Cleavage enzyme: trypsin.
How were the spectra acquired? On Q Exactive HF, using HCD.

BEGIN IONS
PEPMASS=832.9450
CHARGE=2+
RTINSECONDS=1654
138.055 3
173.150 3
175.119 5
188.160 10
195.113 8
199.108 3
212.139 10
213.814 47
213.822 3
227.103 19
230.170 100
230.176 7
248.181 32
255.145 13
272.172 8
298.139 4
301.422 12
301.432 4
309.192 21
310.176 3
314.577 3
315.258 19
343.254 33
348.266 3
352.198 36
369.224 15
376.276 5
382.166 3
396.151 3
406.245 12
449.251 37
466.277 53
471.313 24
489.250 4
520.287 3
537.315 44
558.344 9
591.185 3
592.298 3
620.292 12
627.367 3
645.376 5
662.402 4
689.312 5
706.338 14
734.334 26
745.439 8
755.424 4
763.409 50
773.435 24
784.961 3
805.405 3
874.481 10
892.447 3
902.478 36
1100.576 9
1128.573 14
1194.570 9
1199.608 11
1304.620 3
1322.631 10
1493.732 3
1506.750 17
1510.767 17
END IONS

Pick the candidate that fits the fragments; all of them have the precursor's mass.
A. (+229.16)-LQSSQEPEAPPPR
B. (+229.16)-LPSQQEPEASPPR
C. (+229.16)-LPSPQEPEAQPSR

The answer is A.

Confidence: 0.99
Interpreted peaks: 175.119 [y1], 195.113 [int(PP)], 199.108 [int(EP-28)], 227.103 [int(EP)], 230.170 [cleaved tag], 255.145 [y2-17], 272.172 [y2], 298.139 [int(PEA)], 315.258 [a1], 343.254 [b1], 352.198 [y3-17], 369.224 [y3], 449.251 [y4-17], 466.277 [y4], 471.313 [b2], 520.287 [y5-17], 537.315 [y5], 558.344 [b3], 627.367 [b4-18], 645.376 [b4], 745.439 [a5], 755.424 [b5-18], 763.409 [y7], 773.435 [b5], 874.481 [a6], 892.447 [y8], 902.478 [b6], 1100.576 [a8], 1128.573 [b8], 1194.570 [y11], 1199.608 [b9], 1304.620 [y12-18], 1322.631 [y12]